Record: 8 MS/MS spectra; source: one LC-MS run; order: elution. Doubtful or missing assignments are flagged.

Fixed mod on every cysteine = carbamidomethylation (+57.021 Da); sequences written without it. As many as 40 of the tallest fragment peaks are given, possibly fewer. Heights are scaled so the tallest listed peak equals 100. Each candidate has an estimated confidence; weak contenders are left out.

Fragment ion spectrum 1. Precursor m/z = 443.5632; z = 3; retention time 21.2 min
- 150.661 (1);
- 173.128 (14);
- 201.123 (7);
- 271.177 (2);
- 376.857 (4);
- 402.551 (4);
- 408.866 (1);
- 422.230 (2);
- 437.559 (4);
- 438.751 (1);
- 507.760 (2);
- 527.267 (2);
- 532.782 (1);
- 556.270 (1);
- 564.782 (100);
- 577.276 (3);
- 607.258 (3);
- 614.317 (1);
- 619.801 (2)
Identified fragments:
| m/z | ion |
|---|---|
| 527.267 | y(4) |
| 507.760 | y(8)++ |
| 564.782 | y(9)++ |
| 376.857 | y(9)+++ |
| 614.317 | y(10)++ |
| 201.123 | b(2) |
| 532.782 | y(9)-CH4SO++ |
| 556.270 | y(9)-NH3++ |
| 173.128 | a(2) |
| 422.230 | precursor-CH4SO+++ |
| 437.559 | precursor-H2O+++ |
Peptide candidates:
- TVNQM(+15.99)LVSHQR 90%
Mass error: +0.8 ppm | Backbone bonds with an ion: 4 of 10 | Observed mass: 1327.668 Da

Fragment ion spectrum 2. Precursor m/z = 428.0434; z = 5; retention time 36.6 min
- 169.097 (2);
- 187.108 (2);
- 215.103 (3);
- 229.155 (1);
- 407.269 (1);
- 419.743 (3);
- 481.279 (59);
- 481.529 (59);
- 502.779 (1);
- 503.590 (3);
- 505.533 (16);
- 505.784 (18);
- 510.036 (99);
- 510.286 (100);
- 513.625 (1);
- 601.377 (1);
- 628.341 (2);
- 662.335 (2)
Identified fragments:
| m/z | ion |
|---|---|
| 601.377 | y(5) |
| 407.269 | y(7)++ |
| 481.279 | y(12)+++ |
| 513.625 | y(13)+++ |
| 215.103 | b(2) |
| 662.335 | b(12)++ |
| 187.108 | a(2) |
Peptide candidates:
- VDGGLRPVREEDVIAIRNK 90%
Mass error: -0.2 ppm | Backbone bonds with an ion: 5 of 18 | Observed mass: 2135.181 Da

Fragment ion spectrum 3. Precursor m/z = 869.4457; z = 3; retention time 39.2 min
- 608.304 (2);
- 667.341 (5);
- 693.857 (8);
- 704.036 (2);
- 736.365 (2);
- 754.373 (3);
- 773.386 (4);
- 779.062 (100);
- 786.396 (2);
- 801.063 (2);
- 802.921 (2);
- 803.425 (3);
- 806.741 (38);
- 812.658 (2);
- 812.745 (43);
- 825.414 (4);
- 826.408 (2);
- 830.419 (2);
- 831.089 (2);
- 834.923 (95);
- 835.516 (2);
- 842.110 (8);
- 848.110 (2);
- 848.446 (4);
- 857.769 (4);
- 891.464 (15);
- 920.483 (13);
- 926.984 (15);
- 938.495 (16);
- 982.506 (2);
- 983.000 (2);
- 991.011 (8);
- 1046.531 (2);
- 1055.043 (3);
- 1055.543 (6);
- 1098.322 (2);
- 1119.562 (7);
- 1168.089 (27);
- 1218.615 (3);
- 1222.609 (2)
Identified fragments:
| m/z | ion |
|---|---|
| 693.857 | y(12)++ |
| 786.396 | y(14)++ |
| 834.923 | y(15)++ |
| 891.464 | y(16)++ |
| 926.984 | y(17)++ |
| 991.011 | y(18)++ |
| 1055.043 | y(19)++ |
| 1119.562 | y(20)++ |
| 1168.089 | y(21)++ |
| 779.062 | y(21)+++ |
| 1218.615 | y(22)++ |
| 812.745 | y(22)+++ |
| 754.373 | b(7) |
| 825.414 | b(8) |
| 938.495 | b(9) |
| 1046.531 | y(9)-H2O |
| 802.921 | y(15)-CH4SO++ |
| 826.408 | y(15)-NH3++ |
| 982.506 | y(18)-NH3++ |
| 608.304 | b(6)-H2O |
| 736.365 | b(7)-H2O |
| 920.483 | b(9)-H2O |
| 848.110 | precursor-CH4SO+++ |
| 667.341 | int PEQQAI |
| 803.425 | y(15)-CH4SO++ isotope |
| 848.446 | precursor-CH4SO+++ isotope |
| 983.000 | y(18)-NH3++ isotope |
| 1055.543 | y(19)++ isotope |
Peptide candidates:
- VATPEQQAIPGQPQPIRETAM(+15.99)AEK 90%
Mass error: -0.7 ppm | Backbone bonds with an ion: 10 of 23 | Observed mass: 2605.315 Da

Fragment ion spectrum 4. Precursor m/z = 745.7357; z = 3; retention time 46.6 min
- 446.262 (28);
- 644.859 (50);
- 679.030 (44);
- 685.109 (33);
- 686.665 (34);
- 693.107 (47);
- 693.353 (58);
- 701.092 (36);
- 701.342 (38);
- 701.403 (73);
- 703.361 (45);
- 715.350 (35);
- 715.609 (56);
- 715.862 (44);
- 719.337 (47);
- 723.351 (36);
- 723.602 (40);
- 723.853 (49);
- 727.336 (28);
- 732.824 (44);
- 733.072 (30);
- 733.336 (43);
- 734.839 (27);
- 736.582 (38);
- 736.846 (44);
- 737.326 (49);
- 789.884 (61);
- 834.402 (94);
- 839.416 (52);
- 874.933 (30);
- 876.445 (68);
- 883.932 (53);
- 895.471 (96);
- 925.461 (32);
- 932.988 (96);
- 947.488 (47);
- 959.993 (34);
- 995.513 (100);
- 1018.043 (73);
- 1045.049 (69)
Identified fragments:
| m/z | ion |
|---|---|
| 446.262 | y(4) |
| 703.361 | y(7) |
| 834.402 | y(8) |
| 947.488 | y(9) |
| 876.445 | y(18)++ |
| 932.988 | y(19)++ |
| 1018.043 | y(21)++ |
| 679.030 | y(21)+++ |
| 644.859 | b(14)++ |
| 701.403 | b(15)++ |
| 895.471 | b(19)++ |
| 959.993 | b(20)++ |
| 995.513 | b(21)++ |
| 1045.049 | b(22)++ |
| 839.416 | y(17)-NH3++ |
Peptide candidates:
- SIGILGARTGAGPHIMAADEAVK 90%
Mass error: +0.5 ppm | Backbone bonds with an ion: 10 of 22 | Observed mass: 2234.185 Da

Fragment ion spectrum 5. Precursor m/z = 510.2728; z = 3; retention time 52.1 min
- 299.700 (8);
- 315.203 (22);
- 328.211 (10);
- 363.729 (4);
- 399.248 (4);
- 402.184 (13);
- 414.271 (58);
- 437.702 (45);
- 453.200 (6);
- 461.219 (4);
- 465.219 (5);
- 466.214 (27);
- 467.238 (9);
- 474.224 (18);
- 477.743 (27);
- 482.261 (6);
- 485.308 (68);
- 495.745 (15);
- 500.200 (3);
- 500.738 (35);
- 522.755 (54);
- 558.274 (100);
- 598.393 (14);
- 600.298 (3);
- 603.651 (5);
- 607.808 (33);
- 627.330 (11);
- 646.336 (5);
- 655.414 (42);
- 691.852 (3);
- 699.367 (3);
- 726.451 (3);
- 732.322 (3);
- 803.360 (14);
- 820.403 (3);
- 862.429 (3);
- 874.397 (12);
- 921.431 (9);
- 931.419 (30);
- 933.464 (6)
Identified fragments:
| m/z | ion |
|---|---|
| 315.203 | y(3) |
| 414.271 | y(4) |
| 485.308 | y(5) |
| 598.393 | y(6) |
| 299.700 | y(6)++ |
| 655.414 | y(7) |
| 328.211 | y(7)++ |
| 726.451 | y(8) |
| 363.729 | y(8)++ |
| 399.248 | y(9)++ |
| 732.322 | b(7) |
| 803.360 | b(8) |
| 874.397 | b(9) |
| 931.419 | b(10) |
Peptide candidates:
- SPSAM(+15.99)LEAAGIAVPAK 85%
Mass error: -0.1 ppm | Backbone bonds with an ion: 7 of 15 | Observed mass: 1527.797 Da

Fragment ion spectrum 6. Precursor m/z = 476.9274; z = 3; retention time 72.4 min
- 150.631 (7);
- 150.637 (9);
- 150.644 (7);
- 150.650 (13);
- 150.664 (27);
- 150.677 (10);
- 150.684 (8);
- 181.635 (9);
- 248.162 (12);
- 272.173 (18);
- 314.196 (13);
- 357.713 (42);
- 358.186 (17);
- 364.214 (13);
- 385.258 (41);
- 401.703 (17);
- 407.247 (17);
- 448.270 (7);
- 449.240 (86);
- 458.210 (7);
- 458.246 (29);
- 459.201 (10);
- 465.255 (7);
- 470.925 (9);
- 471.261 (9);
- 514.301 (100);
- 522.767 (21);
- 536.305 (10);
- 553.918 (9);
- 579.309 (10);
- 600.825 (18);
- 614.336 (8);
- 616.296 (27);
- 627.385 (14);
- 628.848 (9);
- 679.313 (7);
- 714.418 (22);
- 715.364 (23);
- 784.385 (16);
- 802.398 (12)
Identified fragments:
| m/z | ion |
|---|---|
| 272.173 | y(2) |
| 385.258 | y(3) |
| 514.301 | y(4) |
| 627.385 | y(5) |
| 314.196 | y(5)++ |
| 714.418 | y(6) |
| 357.713 | y(6)++ |
| 407.247 | y(7)++ |
| 628.848 | y(11)++ |
| 616.296 | b(6) |
| 715.364 | b(7) |
| 802.398 | b(8) |
| 448.270 | y(8)-NH3++ |
| 784.385 | b(8)-H2O |
| 470.925 | precursor-H2O+++ |
| 471.261 | precursor-H2O+++ isotope |
Peptide candidates:
- ATNTEVVSIELPR 99%
Mass error: -1.1 ppm | Backbone bonds with an ion: 7 of 12 | Observed mass: 1427.760 Da

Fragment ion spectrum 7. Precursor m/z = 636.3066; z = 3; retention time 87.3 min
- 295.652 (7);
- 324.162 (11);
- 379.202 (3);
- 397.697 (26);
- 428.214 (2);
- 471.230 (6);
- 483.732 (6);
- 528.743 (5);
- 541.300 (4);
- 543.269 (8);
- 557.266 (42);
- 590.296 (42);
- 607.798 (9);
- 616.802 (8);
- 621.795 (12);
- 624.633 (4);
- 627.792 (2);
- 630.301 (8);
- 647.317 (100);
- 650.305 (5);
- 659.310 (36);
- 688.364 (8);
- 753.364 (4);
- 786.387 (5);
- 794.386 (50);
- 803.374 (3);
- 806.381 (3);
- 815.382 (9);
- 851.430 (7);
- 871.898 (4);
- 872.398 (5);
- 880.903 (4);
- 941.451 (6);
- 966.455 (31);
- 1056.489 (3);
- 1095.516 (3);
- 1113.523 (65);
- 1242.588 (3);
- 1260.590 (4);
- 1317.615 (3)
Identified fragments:
| m/z | ion |
|---|---|
| 379.202 | y(3) |
| 590.296 | y(5) |
| 295.652 | y(5)++ |
| 647.317 | y(6) |
| 324.162 | y(6)++ |
| 794.386 | y(7) |
| 397.697 | y(7)++ |
| 941.451 | y(8) |
| 471.230 | y(8)++ |
| 1056.489 | y(9) |
| 528.743 | y(9)++ |
| 428.214 | b(5) |
| 541.300 | b(6) |
| 688.364 | b(7) |
| 851.430 | b(8) |
| 966.455 | b(9) |
| 1113.523 | b(10) |
| 1260.590 | b(11) |
| 1317.615 | b(12) |
| 803.374 | y(14)-H2O++ |
| 1095.516 | b(10)-H2O |
| 1242.588 | b(11)-H2O |
| 630.301 | precursor-H2O+++ |
Peptide candidates:
- SPVGSIFYDFFGPNTMK 98%
Mass error: +0.4 ppm | Backbone bonds with an ion: 9 of 16 | Observed mass: 1905.898 Da

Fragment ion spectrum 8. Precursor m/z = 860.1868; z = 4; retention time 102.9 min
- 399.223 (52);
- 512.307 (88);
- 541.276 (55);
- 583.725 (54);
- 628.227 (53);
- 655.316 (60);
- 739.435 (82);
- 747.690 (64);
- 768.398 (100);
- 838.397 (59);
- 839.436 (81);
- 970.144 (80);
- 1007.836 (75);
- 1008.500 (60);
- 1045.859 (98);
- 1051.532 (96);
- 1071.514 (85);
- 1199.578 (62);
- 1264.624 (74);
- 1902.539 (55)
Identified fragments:
| m/z | ion |
|---|---|
| 541.276 | y(5) |
| 655.316 | y(6) |
| 768.398 | y(7) |
| 839.436 | y(8) |
| 1071.514 | y(20)++ |
| 399.223 | b(4) |
| 512.307 | b(5) |
| 739.435 | b(8) |
Peptide candidates:
- DGILIGGLGISGGSVEQDM(+15.99)DIAQTAIAAINVGTHQ 30%
- DGILIGGIGISGGSVEQDM(+15.99)DIAQTAIAAINVGTHQ 30%
Observed mass: 3436.718 Da

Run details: The sample comes from Salmonella enterica subsp. enterica serovar Typhimurium str. LT2. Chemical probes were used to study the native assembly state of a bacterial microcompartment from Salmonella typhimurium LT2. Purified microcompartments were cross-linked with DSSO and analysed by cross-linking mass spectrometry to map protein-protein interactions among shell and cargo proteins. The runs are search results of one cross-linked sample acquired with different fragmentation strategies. Conditions of this sample: strain: LT2; treatment: DSSO cross-linker. Peptides were generated by digestion with trypsin. Instrument = Orbitrap Fusion Lumos; fragmentation = CID.